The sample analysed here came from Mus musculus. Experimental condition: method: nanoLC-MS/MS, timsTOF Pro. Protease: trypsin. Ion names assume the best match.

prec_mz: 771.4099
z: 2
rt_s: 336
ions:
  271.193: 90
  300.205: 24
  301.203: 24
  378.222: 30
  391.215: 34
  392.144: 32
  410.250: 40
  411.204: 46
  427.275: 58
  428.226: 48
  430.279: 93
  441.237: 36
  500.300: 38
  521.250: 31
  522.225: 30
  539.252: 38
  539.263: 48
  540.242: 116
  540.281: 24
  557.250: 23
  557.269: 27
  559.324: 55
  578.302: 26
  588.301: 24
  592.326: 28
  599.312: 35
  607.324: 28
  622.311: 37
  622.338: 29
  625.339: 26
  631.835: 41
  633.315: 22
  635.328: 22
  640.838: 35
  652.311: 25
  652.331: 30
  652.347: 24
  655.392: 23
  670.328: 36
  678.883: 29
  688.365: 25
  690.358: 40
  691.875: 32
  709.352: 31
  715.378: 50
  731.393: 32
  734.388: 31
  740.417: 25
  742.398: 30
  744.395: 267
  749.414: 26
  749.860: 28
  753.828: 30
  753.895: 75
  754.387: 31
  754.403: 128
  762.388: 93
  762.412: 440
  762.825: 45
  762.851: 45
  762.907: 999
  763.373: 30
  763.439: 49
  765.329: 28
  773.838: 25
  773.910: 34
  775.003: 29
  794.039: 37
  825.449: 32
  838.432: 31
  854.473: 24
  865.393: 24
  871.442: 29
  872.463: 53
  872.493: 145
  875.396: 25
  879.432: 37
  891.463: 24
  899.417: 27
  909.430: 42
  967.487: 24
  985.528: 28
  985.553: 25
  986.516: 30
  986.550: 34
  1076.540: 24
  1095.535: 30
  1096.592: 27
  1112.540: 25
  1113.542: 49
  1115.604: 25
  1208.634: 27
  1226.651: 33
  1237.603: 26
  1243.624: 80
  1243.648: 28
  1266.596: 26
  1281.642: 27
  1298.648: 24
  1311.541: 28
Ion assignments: 744.40 -> y7 | 872.49 -> y8 | 985.55 -> y9 | 1243.65 -> y11 | 622.34 -> y11++ | 678.88 -> y12++ | 557.25 -> b4 | 670.33 -> b5 | 428.23 -> b7++ | 1112.54 -> b9 | 1298.65 -> b11 | 854.47 -> y8-H2O | 1096.59 -> y10-H2O | 539.25 -> b4-H2O | 652.33 -> b5-H2O | 391.22 -> b6-NH3++ | 838.43 -> b7-NH3 | 1095.54 -> b9-NH3 | 1281.64 -> b11-NH3 | 640.84 -> b11-H2O++ | 762.41 -> precursor-H2O++ | 762.91 -> precursor-NH3++
ID: [Carbamidomethyl]-QIEELKGQEVSPK
ID confidence: 85%
Could also be: none in contention
Modifications: carbamidomethylation on the N-terminus
Calculated mass: 1540.8097 Da
Share of listed intensity explained: 45%
Cleavages seen: 8 of 12
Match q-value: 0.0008
Protein: Ubiquitin carboxyl-terminal hydrolase isozyme L1 (Uchl1, Q9R0P9)
Species: Mus musculus
Neutral mass: 1540.805 Da
Residues whose order the peaks leave open: Q8-E9, V10-S11, P12-K13